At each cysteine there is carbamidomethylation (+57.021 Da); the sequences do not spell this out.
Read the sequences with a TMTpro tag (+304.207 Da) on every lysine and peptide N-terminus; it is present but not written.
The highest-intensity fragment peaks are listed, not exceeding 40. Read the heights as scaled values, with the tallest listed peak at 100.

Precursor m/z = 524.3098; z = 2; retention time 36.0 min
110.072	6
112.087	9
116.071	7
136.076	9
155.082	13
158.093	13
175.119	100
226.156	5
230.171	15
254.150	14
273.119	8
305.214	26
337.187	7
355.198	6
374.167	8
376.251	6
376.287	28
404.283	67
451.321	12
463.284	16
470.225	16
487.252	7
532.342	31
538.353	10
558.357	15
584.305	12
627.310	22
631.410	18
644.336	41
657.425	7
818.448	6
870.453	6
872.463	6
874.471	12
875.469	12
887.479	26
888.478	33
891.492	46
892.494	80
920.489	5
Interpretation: VPGVTDR
Certainty: probable
Other candidates: n/a
Mods: only the fixed ones
Elemental formula: C39[13C]7H79N11[15N]2O14
Calculated monoisotopic mass: 1046.6045 Da
Matched intensity: 48%
Bonds covered: 4 of 6
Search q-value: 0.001
Assignments: y1 at 175.12 | b1 at 404.28 | y6 at 644.34 | a1 at 376.29 | whole tag at 305.21 | y6-17 at 627.31 | internal-PGVTD at 470.23 | b3 at 558.36 | internal-PGV at 254.15 | y1-17 at 158.09 | R-17 immonium at 112.09 | y3-17 at 374.17 | y2-17 at 273.12 | b4 at 657.43 | internal-PGVT at 355.20

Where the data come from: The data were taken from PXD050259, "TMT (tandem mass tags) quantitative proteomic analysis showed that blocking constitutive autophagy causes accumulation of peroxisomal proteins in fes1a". Sample species: Arabidopsis thaliana. Sample conditions: material: seedlings; medium: MS solid medium. Digestion: trypsin. Note that the data were acquired on Q Exactive HF with HCD fragmentation.